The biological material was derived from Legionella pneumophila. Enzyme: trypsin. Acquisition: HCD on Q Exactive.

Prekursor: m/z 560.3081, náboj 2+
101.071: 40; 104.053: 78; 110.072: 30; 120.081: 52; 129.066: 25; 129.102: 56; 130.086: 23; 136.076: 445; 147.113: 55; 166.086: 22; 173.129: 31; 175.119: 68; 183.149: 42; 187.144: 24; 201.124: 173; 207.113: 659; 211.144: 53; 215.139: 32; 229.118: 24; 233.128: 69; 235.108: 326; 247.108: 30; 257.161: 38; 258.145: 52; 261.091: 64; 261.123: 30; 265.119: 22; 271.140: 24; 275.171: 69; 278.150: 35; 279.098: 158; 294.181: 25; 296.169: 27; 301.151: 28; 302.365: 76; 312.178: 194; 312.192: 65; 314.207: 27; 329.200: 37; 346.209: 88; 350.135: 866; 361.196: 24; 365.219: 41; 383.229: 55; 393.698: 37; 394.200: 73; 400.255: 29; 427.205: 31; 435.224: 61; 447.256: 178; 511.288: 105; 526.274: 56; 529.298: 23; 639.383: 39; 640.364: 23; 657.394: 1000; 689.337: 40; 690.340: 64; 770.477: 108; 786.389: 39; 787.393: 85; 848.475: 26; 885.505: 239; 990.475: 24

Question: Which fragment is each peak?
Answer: 147.11 y1 +K, 275.17 y2 +Q, 346.21 y3 +A, 447.26 y4 +T, 657.39 y6 +PI, 329.20 y6 2+, 770.48 y7 +I, 885.51 y8 +D, 235.11 b2 +AY, 350.14 b3 +D, 129.10 y1-H2O, 130.09 y1-NH3, 257.16 y2-H2O, 258.15 y2-NH3, 639.38 y6-H2O, 640.36 y6-NH3, 207.11 a2, 183.15 internal IP-CO, 187.14 internal IT-CO, 201.12 internal DI-CO, 211.14 internal IP, 215.14 internal IT, 229.12 internal DI, 279.10 internal YD, 294.18 internal PIT-H2O, 301.15 internal TAQ, 312.19 internal PIT, 383.23 internal PITA, 511.29 internal PITAQ, 101.07 Imm-Q, 136.08 Imm-Y

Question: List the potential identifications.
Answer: AYDIPITAQK (prob. 99%)

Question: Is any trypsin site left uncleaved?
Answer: No missed cleavages.